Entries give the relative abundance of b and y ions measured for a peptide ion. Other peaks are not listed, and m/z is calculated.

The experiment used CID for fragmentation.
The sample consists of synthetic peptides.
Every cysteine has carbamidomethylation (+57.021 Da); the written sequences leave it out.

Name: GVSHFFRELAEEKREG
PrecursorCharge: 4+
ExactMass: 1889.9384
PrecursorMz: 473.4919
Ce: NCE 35
mz | Int. | Annotation
157.097 | 13 | b2
181.095 | 1 | y3(2+)
191.098 | 1 | b4(2+)
205.082 | 1 | y2
244.129 | 3 | b3
245.143 | 12 | y4(2+)
264.632 | 1 | b5(2+)
273.472 | 1 | y7(3+)
277.814 | 2 | b7(3+)
309.664 | 97 | y5(2+)
320.828 | 1 | b8(3+)
338.166 | 2 | b6(2+)
354.180 | 3 | y9(3+)
358.522 | 2 | b9(3+)
361.183 | 16 | y3
374.185 | 4 | y6(2+)
381.188 | 8 | b4
382.201 | 3 | b10(3+)
406.214 | 6 | y10(3+)
409.704 | 6 | y7(2+)
416.217 | 7 | b7(2+)
425.216 | 5 | b11(3+)
455.237 | 52 | y11(3+)
466.246 | 4 | y8(2+)
480.738 | 6 | b8(2+)
489.278 | 15 | y4
528.257 | 9 | b5
530.767 | 5 | y9(2+)
537.280 | 14 | b9(2+)
572.799 | 58 | b10(2+)
608.818 | 5 | y10(2+)
618.321 | 13 | y5
637.320 | 100 | b11(2+)
675.325 | 3 | b6
682.352 | 26 | y11(2+)
701.841 | 7 | b12(2+)
747.363 | 16 | y6
755.886 | 95 | y12(2+)
818.400 | 4 | y7
824.416 | 1 | y13(2+)
831.426 | 1 | b7
843.939 | 1 | b14(2+)
867.932 | 1 | y14(2+)
908.460 | 1 | b15(2+)
917.466 | 1 | y15(2+)
931.484 | 1 | y8
960.469 | 1 | b8
1060.527 | 1 | y9
1073.553 | 1 | b9
1144.590 | 1 | b10
1273.632 | 1 | b11
$$$$

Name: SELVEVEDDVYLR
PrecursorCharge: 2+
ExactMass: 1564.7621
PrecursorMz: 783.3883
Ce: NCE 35
mz | Int. | Annotation
217.082 | 1 | b2
288.203 | 8 | y2
330.166 | 26 | b3
429.234 | 23 | b4
451.266 | 43 | y3
455.219 | 1 | y7(2+)
550.335 | 26 | y4
558.277 | 23 | b5
569.275 | 2 | y9(2+)
618.809 | 6 | y10(2+)
657.345 | 30 | b6
665.362 | 18 | y5
675.351 | 29 | y11(2+)
786.388 | 1 | b7
901.415 | 8 | b8
909.431 | 95 | y7
1008.500 | 68 | y8
1016.442 | 8 | b9
1115.510 | 30 | b10
1137.542 | 100 | y9
1236.611 | 28 | y10
1278.574 | 13 | b11
1349.695 | 5 | y11
1391.658 | 13 | b12
1478.737 | 1 | y12
$$$$

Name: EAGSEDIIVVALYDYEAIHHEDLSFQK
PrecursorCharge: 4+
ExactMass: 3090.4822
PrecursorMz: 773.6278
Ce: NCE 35
mz | Int. | Annotation
255.140 | 1 | y4(2+)
258.108 | 1 | b3
275.171 | 1 | y2
335.166 | 1 | y8(3+)
345.140 | 1 | b4
369.195 | 1 | y6(2+)
418.547 | 1 | y10(3+)
422.240 | 1 | y3
442.226 | 1 | y11(3+)
474.183 | 1 | b5
485.241 | 1 | y12(3+)
502.246 | 3 | y8(2+)
509.272 | 1 | y4
589.210 | 1 | b6
622.356 | 2 | y5
627.317 | 3 | y10(2+)
632.292 | 3 | y15(3+)
662.836 | 3 | y11(2+)
669.986 | 4 | y16(3+)
693.665 | 8 | y17(3+)
702.294 | 2 | b7
726.688 | 15 | y18(3+)
727.357 | 15 | y12(2+)
737.383 | 4 | y6
742.695 | 3 | b20(3+)
785.709 | 1 | b21(3+)
808.889 | 5 | y13(2+)
815.378 | 2 | b8
861.747 | 1 | b23(3+)
866.402 | 13 | y14(2+)
866.425 | 13 | y7
873.443 | 100 | y22(3+)
890.757 | 1 | b24(3+)
914.447 | 2 | b9
916.457 | 55 | y23(3+)
939.780 | 6 | b25(3+)
945.468 | 9 | y24(3+)
947.934 | 35 | y15(2+)
982.466 | 1 | b26(3+)
988.154 | 2 | y26(3+)
1003.484 | 1 | y8
1004.476 | 20 | y16(2+)
1013.515 | 1 | b10
1039.995 | 28 | y17(2+)
1045.010 | 1 | b19(2+)
1084.552 | 1 | b11
1089.529 | 28 | y18(2+)
1113.539 | 1 | b20(2+)
1139.063 | 18 | y19(2+)
1140.543 | 6 | y9
1195.605 | 10 | y20(2+)
1197.636 | 1 | b12
1235.574 | 1 | b22(2+)
1252.147 | 1 | y21(2+)
1253.627 | 1 | y10
1324.664 | 1 | y11
1335.632 | 1 | b24(2+)
1360.699 | 1 | b13
1417.698 | 1 | y24(2+)
1453.707 | 1 | y12
1475.726 | 1 | b14
1616.770 | 1 | y13
1638.790 | 1 | b15
1731.797 | 1 | y14
$$$$

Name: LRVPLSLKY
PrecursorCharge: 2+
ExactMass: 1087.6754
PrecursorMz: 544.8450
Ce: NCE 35
mz | Int. | Annotation
182.081 | 16 | y1
270.192 | 8 | b2
290.202 | 1 | b5(2+)
310.176 | 11 | y2
312.192 | 1 | y5(2+)
333.719 | 1 | b6(2+)
369.261 | 4 | b3
390.261 | 3 | b7(2+)
410.252 | 1 | y7(2+)
423.260 | 2 | y3
454.308 | 10 | b8(2+)
466.314 | 1 | b4
488.303 | 1 | y8(2+)
510.292 | 3 | y4
579.398 | 10 | b5
623.376 | 1 | y5
666.430 | 16 | b6
720.429 | 3 | y6
779.514 | 100 | b7
819.497 | 32 | y7
907.609 | 23 | b8
975.599 | 1 | y8
$$$$

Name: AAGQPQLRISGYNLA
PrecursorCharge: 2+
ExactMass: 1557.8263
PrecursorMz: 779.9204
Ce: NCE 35
mz | Int. | Annotation
317.182 | 2 | y3
328.162 | 4 | b4
411.733 | 1 | b8(2+)
425.214 | 1 | b5
447.246 | 1 | y8(2+)
468.275 | 1 | b9(2+)
480.245 | 2 | y4
537.267 | 3 | y5
540.301 | 1 | b11(2+)
553.273 | 2 | b6
616.343 | 5 | y11(2+)
621.833 | 5 | b12(2+)
624.299 | 6 | y6
666.357 | 6 | b7
678.855 | 36 | b13(2+)
680.373 | 7 | y12(2+)
708.883 | 6 | y13(2+)
735.397 | 100 | b14(2+)
737.383 | 7 | y7
744.402 | 5 | y14(2+)
822.458 | 5 | b8
893.484 | 7 | y8
935.542 | 13 | b9
1006.568 | 3 | y9
1022.574 | 15 | b10
1079.596 | 4 | b11
1134.627 | 1 | y10
1231.679 | 23 | y11
1242.659 | 17 | b12
1356.702 | 2 | b13
1359.738 | 1 | y12
1416.759 | 1 | y13
$$$$

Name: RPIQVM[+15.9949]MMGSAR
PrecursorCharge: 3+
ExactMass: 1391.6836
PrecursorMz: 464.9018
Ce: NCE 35
mz | Int. | Annotation
167.098 | 1 | y3(2+)
175.119 | 2 | y1
184.126 | 1 | b3(2+)
246.156 | 2 | y2
248.156 | 4 | b4(2+)
254.161 | 7 | b2
261.129 | 5 | y5(2+)
297.690 | 9 | b5(2+)
326.649 | 12 | y6(2+)
333.188 | 6 | y3
367.245 | 7 | b3
371.207 | 87 | b6(2+)
390.210 | 96 | y4
400.167 | 21 | y7(2+)
436.728 | 67 | b7(2+)
449.701 | 16 | y8(2+)
495.304 | 15 | b4
502.248 | 100 | b8(2+)
513.730 | 8 | y9(2+)
521.250 | 36 | y5
530.759 | 13 | b9(2+)
570.272 | 9 | y10(2+)
574.275 | 5 | b10(2+)
594.372 | 17 | b5
609.793 | 2 | b11(2+)
618.799 | 1 | y11(2+)
652.291 | 50 | y6
741.408 | 15 | b6
799.326 | 8 | y7
872.448 | 12 | b7
898.394 | 2 | y8
1003.489 | 1 | b8
$$$$

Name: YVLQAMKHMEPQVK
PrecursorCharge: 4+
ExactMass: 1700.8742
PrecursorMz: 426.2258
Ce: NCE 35
mz | Int. | Annotation
123.594 | 1 | y2(2+)
147.113 | 2 | y1
236.150 | 5 | y4(2+)
246.181 | 1 | y2
263.139 | 9 | b2
290.150 | 1 | y7(3+)
300.671 | 1 | y5(2+)
366.191 | 2 | y6(2+)
368.189 | 1 | b9(3+)
374.240 | 1 | y3
376.528 | 1 | y9(3+)
400.207 | 1 | y10(3+)
417.731 | 7 | b7(2+)
434.721 | 1 | y7(2+)
442.893 | 2 | y11(3+)
471.293 | 10 | y4
480.588 | 100 | y12(3+)
486.241 | 3 | b12(3+)
486.260 | 3 | b8(2+)
498.768 | 1 | y8(2+)
504.282 | 1 | b4
513.611 | 13 | y13(3+)
551.780 | 1 | b9(2+)
564.289 | 2 | y9(2+)
575.319 | 1 | b5
599.807 | 14 | y10(2+)
600.335 | 14 | y5
616.302 | 1 | b10(2+)
663.836 | 4 | y11(2+)
664.828 | 2 | b11(2+)
706.359 | 1 | b6
720.379 | 1 | y12(2+)
728.857 | 2 | b12(2+)
731.376 | 1 | y6
769.913 | 1 | y13(2+)
778.392 | 1 | b13(2+)
834.454 | 1 | b7
868.435 | 1 | y7
971.513 | 1 | b8
1198.607 | 1 | y10
$$$$

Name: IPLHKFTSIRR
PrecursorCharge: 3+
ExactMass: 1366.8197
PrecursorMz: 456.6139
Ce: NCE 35
mz | Int. | Annotation
166.114 | 1 | y2(2+)
175.119 | 1 | y1
211.144 | 2 | b2
231.147 | 1 | b4(2+)
266.172 | 1 | y4(2+)
295.195 | 1 | b5(2+)
316.696 | 1 | y5(2+)
324.228 | 1 | b3
331.220 | 1 | y2
390.230 | 5 | y6(2+)
419.253 | 100 | b7(2+)
444.304 | 2 | y3
461.287 | 1 | b4
462.769 | 1 | b8(2+)
519.311 | 1 | b9(2+)
522.807 | 16 | y8(2+)
531.336 | 1 | y4
579.349 | 15 | y9(2+)
589.382 | 1 | b5
597.361 | 4 | b10(2+)
627.875 | 21 | y10(2+)
632.384 | 1 | y5
736.450 | 1 | b6
779.452 | 1 | y6
837.498 | 1 | b7
907.547 | 1 | y7
924.530 | 1 | b8
1037.614 | 1 | b9
1044.606 | 1 | y8
$$$$

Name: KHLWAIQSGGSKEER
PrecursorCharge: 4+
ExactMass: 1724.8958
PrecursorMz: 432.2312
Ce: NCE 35
mz | Int. | Annotation
133.584 | 1 | b2(2+)
175.119 | 5 | y1
187.771 | 1 | y4(3+)
189.113 | 1 | b4(3+)
190.126 | 1 | b3(2+)
212.792 | 1 | b5(3+)
217.106 | 1 | y3(2+)
250.487 | 1 | b6(3+)
254.796 | 1 | y7(3+)
266.161 | 4 | b2
281.153 | 1 | y4(2+)
283.166 | 13 | b4(2+)
283.807 | 7 | y8(3+)
304.162 | 23 | y2
318.684 | 23 | b5(2+)
322.184 | 1 | b8(3+)
324.669 | 1 | y5(2+)
326.493 | 10 | y9(3+)
341.191 | 1 | b9(3+)
353.180 | 21 | y6(2+)
364.188 | 34 | y10(3+)
375.227 | 52 | b6(2+)
379.245 | 12 | b3
381.691 | 22 | y7(2+)
387.867 | 4 | y11(3+)
389.209 | 1 | b11(3+)
425.207 | 59 | y8(2+)
431.907 | 1 | b12(3+)
433.204 | 1 | y3
439.256 | 2 | b7(2+)
449.893 | 14 | y12(3+)
474.921 | 4 | b13(3+)
482.772 | 3 | b8(2+)
487.588 | 5 | y13(3+)
489.236 | 100 | y9(2+)
511.283 | 1 | b9(2+)
517.935 | 3 | b14(3+)
533.274 | 12 | y14(3+)
545.778 | 69 | y10(2+)
561.299 | 2 | y4
565.325 | 9 | b4
581.297 | 36 | y11(2+)
583.309 | 6 | b11(2+)
636.362 | 23 | b5
648.331 | 1 | y5
674.336 | 4 | y12(2+)
705.353 | 1 | y6
749.446 | 5 | b6
762.374 | 2 | y7
799.408 | 1 | y14(2+)
849.406 | 2 | y8
877.504 | 1 | b7
977.465 | 1 | y9
1078.579 | 1 | b10
$$$$

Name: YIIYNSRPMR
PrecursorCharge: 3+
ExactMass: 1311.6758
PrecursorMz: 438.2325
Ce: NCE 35
mz | Int. | Annotation
175.119 | 1 | y1
202.110 | 1 | y3(2+)
277.155 | 11 | b2
280.160 | 1 | y4(2+)
323.676 | 1 | y5(2+)
380.698 | 1 | y6(2+)
390.239 | 1 | b3
403.212 | 1 | y3
455.743 | 1 | b7(2+)
462.229 | 9 | y7(2+)
518.771 | 100 | y8(2+)
553.302 | 1 | b4
569.789 | 1 | b9(2+)
575.313 | 4 | y9(2+)
646.345 | 1 | y5
667.345 | 1 | b5
760.388 | 1 | y6
$$$$

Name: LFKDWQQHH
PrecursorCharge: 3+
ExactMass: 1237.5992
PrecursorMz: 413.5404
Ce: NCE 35
mz | Int. | Annotation
147.071 | 1 | y2(2+)
156.077 | 5 | y1
195.131 | 1 | b3(2+)
211.101 | 1 | y3(2+)
261.160 | 6 | b2
275.130 | 2 | y4(2+)
293.136 | 1 | y2
345.684 | 1 | b5(2+)
368.170 | 14 | y5(2+)
389.255 | 1 | b3
421.194 | 3 | y3
425.683 | 2 | y6(2+)
473.743 | 1 | b7(2+)
489.731 | 73 | y7(2+)
504.282 | 7 | b4
542.272 | 7 | b8(2+)
549.253 | 1 | y4
563.265 | 100 | y8(2+)
690.361 | 1 | b5
735.332 | 1 | y5
818.420 | 1 | b6
850.359 | 2 | y6
946.478 | 1 | b7
$$$$

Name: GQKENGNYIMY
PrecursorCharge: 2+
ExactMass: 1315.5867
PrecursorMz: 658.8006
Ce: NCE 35
mz | Int. | Annotation
186.087 | 1 | b2
279.138 | 1 | b5(2+)
313.122 | 57 | y2
314.182 | 11 | b3
426.206 | 7 | y3
443.225 | 6 | b4
446.201 | 2 | b8(2+)
502.743 | 17 | b9(2+)
557.268 | 13 | b5
566.261 | 1 | y9(2+)
568.264 | 79 | b10(2+)
589.269 | 31 | y4
614.289 | 7 | b6
630.290 | 9 | y10(2+)
703.312 | 2 | y5
728.332 | 13 | b7
760.333 | 6 | y6
874.376 | 12 | y7
891.396 | 21 | b8
1003.419 | 8 | y8
1004.480 | 100 | b9
1131.514 | 16 | y9
1135.520 | 18 | b10
$$$$

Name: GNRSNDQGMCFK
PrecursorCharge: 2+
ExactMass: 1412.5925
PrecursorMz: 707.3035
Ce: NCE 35
mz | Int. | Annotation
294.181 | 6 | y2
322.641 | 1 | b6(2+)
328.173 | 3 | b3
415.181 | 1 | b8(2+)
415.205 | 1 | b4
443.183 | 1 | y7(2+)
454.212 | 14 | y3
480.701 | 1 | b9(2+)
500.205 | 1 | y8(2+)
529.248 | 4 | b5
543.721 | 2 | y9(2+)
560.717 | 2 | b10(2+)
585.252 | 4 | y4
621.771 | 4 | y10(2+)
634.251 | 3 | b11(2+)
642.274 | 15 | y5
644.275 | 100 | b6
770.332 | 49 | y6
772.333 | 11 | b7
829.355 | 4 | b8
885.359 | 4 | y7
960.395 | 22 | b9
999.402 | 3 | y8
1086.434 | 6 | y9
1120.426 | 15 | b10
1242.535 | 1 | y10
1267.494 | 14 | b11
$$$$